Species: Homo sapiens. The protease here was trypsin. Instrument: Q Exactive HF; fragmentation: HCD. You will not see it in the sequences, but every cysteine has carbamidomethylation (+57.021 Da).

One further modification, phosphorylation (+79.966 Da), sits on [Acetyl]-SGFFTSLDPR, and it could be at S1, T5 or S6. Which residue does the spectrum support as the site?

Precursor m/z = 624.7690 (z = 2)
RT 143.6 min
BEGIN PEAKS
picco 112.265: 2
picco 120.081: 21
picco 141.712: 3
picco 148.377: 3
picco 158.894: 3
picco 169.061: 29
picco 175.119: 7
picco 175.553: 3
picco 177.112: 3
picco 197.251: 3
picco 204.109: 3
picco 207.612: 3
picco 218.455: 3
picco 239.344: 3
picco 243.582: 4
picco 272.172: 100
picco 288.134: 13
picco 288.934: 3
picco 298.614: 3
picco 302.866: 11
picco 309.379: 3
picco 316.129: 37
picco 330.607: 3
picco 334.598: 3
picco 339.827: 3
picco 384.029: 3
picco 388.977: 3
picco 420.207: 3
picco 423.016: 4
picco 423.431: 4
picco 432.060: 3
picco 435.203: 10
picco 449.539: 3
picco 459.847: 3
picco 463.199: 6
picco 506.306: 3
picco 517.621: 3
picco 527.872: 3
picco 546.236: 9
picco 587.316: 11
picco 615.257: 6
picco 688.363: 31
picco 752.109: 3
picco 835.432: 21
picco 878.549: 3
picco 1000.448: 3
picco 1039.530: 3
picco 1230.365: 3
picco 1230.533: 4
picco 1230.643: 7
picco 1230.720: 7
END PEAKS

Putting the modification on S1 matches y6 at 688.363, y7 at 835.432 and y9 at 1039.530; putting it on T5 does not. S1 fits y5 at 587.316, y6 at 688.363 and y7 at 835.432; the alternative, S6, fails to. The site is S1, that is, [Acetyl]-S[Phospho]GFFTSLDPR.

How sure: confident
Explained peaks:
ion	m/z
F immonium	120.08
b2-H3PO4	169.06
y1	175.12
y2	272.17
b3-H3PO4	316.13
b4-H3PO4	463.20
y5	587.32
y6	688.36
y7	835.43
y9	1039.53